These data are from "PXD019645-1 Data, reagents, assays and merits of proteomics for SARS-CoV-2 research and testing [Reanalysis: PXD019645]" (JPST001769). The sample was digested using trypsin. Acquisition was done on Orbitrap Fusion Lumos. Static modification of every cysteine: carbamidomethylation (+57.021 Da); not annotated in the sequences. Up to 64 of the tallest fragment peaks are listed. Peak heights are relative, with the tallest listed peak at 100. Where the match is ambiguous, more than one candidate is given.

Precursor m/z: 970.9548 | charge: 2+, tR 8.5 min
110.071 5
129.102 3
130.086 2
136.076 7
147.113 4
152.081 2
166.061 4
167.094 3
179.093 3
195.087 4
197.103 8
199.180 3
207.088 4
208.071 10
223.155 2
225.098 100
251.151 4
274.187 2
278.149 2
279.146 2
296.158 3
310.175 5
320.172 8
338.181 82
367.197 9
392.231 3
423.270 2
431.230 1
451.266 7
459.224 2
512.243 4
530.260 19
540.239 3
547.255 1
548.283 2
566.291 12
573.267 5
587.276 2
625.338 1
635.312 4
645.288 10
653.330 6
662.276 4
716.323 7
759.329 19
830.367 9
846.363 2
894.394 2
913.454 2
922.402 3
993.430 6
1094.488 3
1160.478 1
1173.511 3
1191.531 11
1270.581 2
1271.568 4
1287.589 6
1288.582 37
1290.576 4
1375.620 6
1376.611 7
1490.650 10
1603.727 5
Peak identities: 225.098 [b2] | 338.181 [b3] | 1288.582 [y11] | 530.260 [y4] | 566.291 [b5] | 1191.531 [y10] | 645.288 [y5] | 1490.650 [y13] | 367.197 [y3] | 830.367 [y7] | 197.103 [a2] | 320.172 [b3-H2O] | 716.323 [y6] | 451.266 [b4] | 136.076 [imm. Y] | 1375.620 [y12] | 993.430 [y8] | 653.330 [b6] | 1603.727 [y14] | 573.267 [internal-PPTYN] | 310.175 [y2] | 110.071 [imm. H] | 1271.568 [y11-NH3] | 662.276 [internal-PTYNAD] | 147.113 [y1] | 635.312 [b6-H2O] | 207.088 [b2-H2O] | 251.151 [internal-HL] | 129.102 [y1-H2O] | 296.158 [internal-PPT] | 1173.511 [y10-H2O] | 130.086 [y1-NH3] | 223.155 [internal-HL-CO] | 459.224 [internal-PPTY] | 548.283 [b5-H2O] | 1270.581 [y11-H2O] | 278.149 [internal-PPT-H2O] | 423.270 [a4]
Assignment: SHLIDSPPTYNADYGYK [almost certain, 99%]
Mods: none
Formula: C88H125N21O29
Theoretical neutral mass: 1939.8952 Da
Bond coverage: 14 of 16
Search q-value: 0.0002
Neutral mass: 1939.895 Da
Stretches of unproven order: S1-H2, P8-T9